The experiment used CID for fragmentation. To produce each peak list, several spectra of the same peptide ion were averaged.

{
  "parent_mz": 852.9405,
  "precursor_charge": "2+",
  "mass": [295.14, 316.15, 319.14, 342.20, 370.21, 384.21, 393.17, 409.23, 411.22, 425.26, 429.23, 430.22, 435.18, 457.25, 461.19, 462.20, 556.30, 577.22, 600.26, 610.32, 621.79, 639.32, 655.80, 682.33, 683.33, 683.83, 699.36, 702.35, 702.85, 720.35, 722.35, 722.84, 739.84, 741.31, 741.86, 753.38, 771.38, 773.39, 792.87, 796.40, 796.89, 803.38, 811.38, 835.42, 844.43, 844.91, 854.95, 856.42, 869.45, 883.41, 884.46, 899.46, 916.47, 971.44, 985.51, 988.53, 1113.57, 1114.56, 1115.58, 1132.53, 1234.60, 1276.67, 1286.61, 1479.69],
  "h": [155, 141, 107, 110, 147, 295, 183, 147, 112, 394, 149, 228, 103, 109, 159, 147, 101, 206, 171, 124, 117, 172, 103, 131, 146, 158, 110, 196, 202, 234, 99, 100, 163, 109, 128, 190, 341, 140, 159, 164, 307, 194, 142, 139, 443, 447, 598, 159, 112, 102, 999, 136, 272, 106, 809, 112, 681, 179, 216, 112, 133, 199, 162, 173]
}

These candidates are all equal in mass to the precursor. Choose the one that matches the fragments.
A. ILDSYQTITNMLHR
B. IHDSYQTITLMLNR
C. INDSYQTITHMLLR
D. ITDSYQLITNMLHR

A, peptide ILDSYQTITNMLHR.

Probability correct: 99%
Ions assigned: y2-NH3 295.14, int(LDS) 316.15, b3 342.20, int(YQT) 393.17, b4-H2O 411.22, y3 425.26, b4 429.23, int(TITN) 430.22, y4 556.30, y11^2+ 682.33, b6-H2O 702.35, b6 720.35, y12^2+ 739.84, y6-H2O 753.38, y6 771.38, y13^2+ 796.40, y13^2+ iso1 796.89, b7-H2O 803.38, parent-NH3^2+ 844.43, y7 884.46, b8-H2O 916.47, y8 985.51, y9 1113.57, y9 iso1 1114.56, y9 iso2 1115.58, b10-NH3 1132.53, y10 1276.67